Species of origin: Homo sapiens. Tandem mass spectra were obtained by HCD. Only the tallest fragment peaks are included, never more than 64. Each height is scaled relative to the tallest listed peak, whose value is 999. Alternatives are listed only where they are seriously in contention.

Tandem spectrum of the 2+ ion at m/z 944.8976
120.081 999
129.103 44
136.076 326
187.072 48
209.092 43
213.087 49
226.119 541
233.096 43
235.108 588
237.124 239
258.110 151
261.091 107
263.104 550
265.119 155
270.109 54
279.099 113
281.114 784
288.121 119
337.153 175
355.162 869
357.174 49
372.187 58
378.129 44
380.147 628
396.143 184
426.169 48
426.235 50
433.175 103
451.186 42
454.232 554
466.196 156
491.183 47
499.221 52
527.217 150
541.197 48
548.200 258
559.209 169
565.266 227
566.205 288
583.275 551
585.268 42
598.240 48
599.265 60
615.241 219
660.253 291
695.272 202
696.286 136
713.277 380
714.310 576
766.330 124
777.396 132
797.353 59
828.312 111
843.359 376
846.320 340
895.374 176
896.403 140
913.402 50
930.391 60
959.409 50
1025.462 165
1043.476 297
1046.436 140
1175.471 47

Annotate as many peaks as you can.
120.081 immonium F | 136.076 immonium Y | 187.072 GE internal | 226.119 PQ internal | 233.096 a2 | 237.124 TY-CO internal | 258.110 QE internal | 261.091 b2 | 263.104 y2-H2O | 265.119 TY internal | 270.109 GET-H2O internal | 279.099 YD internal | 281.114 y2 | 288.121 GET internal | 337.153 EPQ-H2O internal | 355.162 EPQ internal | 378.129 y3-H2O | 380.147 TYD internal | 396.143 y3 | 426.169 YDF internal | 451.186 GETY internal | 454.232 PQEV internal | 527.217 TYDF internal | 541.197 y4-H2O | 559.209 y4 | 583.275 PQEVE internal | 615.241 b5 | 660.253 y5 | 714.310 b6 | 828.312 y7-H2O | 843.359 b7 | 846.320 y7 | 930.391 b8 | 959.409 y8 | 1025.462 b9-H2O | 1043.476 b9 | 1046.436 y9 | 1175.471 y10

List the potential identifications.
{"MEPQEVESLGETYDFD": "99%"}

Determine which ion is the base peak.
Ion immonium F is the peak at m/z 120.081: the immonium ion of phenylalanine.

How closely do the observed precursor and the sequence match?
Error +4.6 ppm vs. calculated m/z 944.8933.

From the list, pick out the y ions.
y2, y3, y4, y5, y7, y8, y9 and y10.